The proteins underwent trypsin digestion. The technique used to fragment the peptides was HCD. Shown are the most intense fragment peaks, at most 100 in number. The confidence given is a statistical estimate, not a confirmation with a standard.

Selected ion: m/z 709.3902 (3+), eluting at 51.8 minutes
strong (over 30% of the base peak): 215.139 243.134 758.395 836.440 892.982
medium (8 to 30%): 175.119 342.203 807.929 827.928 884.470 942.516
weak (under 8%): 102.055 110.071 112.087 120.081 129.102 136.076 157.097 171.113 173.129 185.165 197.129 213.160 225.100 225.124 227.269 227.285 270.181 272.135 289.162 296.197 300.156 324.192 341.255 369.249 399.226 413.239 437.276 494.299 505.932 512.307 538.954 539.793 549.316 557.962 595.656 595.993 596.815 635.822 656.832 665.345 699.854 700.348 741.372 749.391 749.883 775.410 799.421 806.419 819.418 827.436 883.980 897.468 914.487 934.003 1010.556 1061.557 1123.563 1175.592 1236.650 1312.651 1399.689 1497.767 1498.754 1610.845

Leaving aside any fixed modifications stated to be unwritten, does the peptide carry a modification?
No, nothing to report.

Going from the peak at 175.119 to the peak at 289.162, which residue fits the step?
With a residue mass of 114.043, asparagine (N) matches the gap of 114.043.

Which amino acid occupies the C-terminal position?
Arginine (R)

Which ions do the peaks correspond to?
y1 +R = 175.119, y2 +N = 289.162, y4 +FI = 549.316, y6 +PE = 775.410, y8(2+) +FR = 539.793, y9(2+) +N = 596.815, y10(2+) +H = 665.345, y12(2+) +VS = 758.395, y13(2+) +V = 807.929, y14(2+) +G = 836.440, y15(2+) +L = 892.982, y15(3+) = 595.656, y16(2+) +V = 942.516, b2 +EL = 243.134, b3 +V = 342.203, b5 +LG = 512.307, y2-NH3 = 272.135, y7-NH3 = 914.487, y8-NH3 = 1061.557, y9-NH3 = 1175.592, y10-NH3 = 1312.651, y10-NH3(2+) = 656.832, y11-NH3 = 1399.689, y11-H2O(2+) = 699.854, y11-NH3(2+) = 700.348, y12-H2O = 1497.767, y12-NH3 = 1498.754, y12-H2O(2+) = 749.391, y12-NH3(2+) = 749.883, y13-NH3(2+) = 799.421, y14-H2O(2+) = 827.436, y14-NH3(2+) = 827.928, y15-H2O(2+) = 883.980, y15-NH3(2+) = 884.470, y16-NH3(2+) = 934.003, b2-H2O = 225.124, b3-H2O = 324.192, b4-H2O = 437.276, b5-H2O = 494.299, a1 = 102.055, a2 = 215.139, internal-GV-CO = 129.102, internal-GV = 157.097, internal-LG = 171.113, internal-LV-CO = 185.165, internal-LV = 213.160, internal-SH = 225.100, internal-VLG = 270.181, internal-VLGV = 369.249, immonium H = 110.071, immonium R-NH3 = 112.087, immonium F = 120.081, y15(3+) M+1 = 595.993

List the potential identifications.
ELVLGVVSHNFRPEFINR
Assignment confidence: high, 99%